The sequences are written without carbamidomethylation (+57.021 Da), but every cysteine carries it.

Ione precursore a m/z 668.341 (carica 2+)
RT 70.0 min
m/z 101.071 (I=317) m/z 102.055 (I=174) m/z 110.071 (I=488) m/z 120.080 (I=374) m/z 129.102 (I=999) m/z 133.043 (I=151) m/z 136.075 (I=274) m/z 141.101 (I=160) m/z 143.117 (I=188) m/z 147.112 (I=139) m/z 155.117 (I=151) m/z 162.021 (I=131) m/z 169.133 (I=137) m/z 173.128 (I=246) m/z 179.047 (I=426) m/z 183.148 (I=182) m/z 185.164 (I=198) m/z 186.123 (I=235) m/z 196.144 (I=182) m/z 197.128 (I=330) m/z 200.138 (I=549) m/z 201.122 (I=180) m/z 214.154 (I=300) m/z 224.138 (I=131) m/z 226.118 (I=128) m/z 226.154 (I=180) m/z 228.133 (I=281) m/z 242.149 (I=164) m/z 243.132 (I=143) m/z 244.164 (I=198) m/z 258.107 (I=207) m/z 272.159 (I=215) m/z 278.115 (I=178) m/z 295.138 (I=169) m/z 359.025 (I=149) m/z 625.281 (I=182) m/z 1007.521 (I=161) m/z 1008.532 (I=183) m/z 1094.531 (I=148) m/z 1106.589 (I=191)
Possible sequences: no peptide assigned

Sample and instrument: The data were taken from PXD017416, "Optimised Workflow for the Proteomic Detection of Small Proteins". Origin (species): Bacillus subtilis subsp. subtilis str. 168. Experimental condition: strain: 168 trp+; material: cells (intracellular proteins); extract: Lys-C digest; method: Q Exactive, HCD. Tandem mass spectra were obtained by HCD.